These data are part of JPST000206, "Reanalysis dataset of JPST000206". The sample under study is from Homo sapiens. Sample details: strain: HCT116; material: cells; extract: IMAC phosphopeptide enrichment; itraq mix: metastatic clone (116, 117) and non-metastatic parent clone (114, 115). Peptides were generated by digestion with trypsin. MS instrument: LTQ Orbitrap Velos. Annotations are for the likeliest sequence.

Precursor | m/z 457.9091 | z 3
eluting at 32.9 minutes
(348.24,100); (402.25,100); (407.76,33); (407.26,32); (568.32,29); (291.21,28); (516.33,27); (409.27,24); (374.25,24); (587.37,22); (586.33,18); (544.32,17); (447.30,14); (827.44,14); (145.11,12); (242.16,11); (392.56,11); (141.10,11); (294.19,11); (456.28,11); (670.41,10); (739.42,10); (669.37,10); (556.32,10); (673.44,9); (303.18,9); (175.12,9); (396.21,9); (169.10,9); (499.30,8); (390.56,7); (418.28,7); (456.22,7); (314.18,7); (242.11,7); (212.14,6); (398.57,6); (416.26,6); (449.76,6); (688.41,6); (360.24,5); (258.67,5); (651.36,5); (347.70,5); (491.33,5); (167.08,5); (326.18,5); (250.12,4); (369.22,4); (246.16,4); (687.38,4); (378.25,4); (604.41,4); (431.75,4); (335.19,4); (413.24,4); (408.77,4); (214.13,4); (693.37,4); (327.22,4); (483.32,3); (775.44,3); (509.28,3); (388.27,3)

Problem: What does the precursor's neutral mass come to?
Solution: The value is 1370.705 Da, the product of (m/z − 1.00728) and 3.

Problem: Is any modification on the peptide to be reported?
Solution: Yes: an iTRAQ 4-plex tag on the N-terminus, phosphorylation on S8 and an iTRAQ 4-plex tag on K11.

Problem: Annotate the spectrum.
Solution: 145.11 whole tag | 246.16 b1 | 258.67 y4-H3PO4^2 | 291.21 y1 | 294.19 y5-H3PO4^2 | 303.18 b2 | 348.24 y2 | 374.25 a3 | 402.25 b3 | 447.30 y3 | 499.30 b4 | 516.33 y4-H3PO4 | 568.32 b5-H2O | 586.33 b5 | 587.37 y5-H3PO4 | 669.37 b6-H2O | 687.38 b6 | 688.41 y6-H3PO4 | 775.44 y7-H3PO4 | 827.44 b8-H3PO4

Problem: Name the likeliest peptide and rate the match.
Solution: [iTRAQ4plex]-TGVPSTAS[Phospho]VGK[iTRAQ4plex] - almost certain

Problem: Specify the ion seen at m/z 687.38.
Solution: m/z 687.38 is labelled b6, which refers to the first 6 residues (TGVPST), charge 1+.

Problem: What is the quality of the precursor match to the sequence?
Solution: Calc. m/z 457.9090, error +0.3 ppm.

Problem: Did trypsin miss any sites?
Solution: The peptide contains none.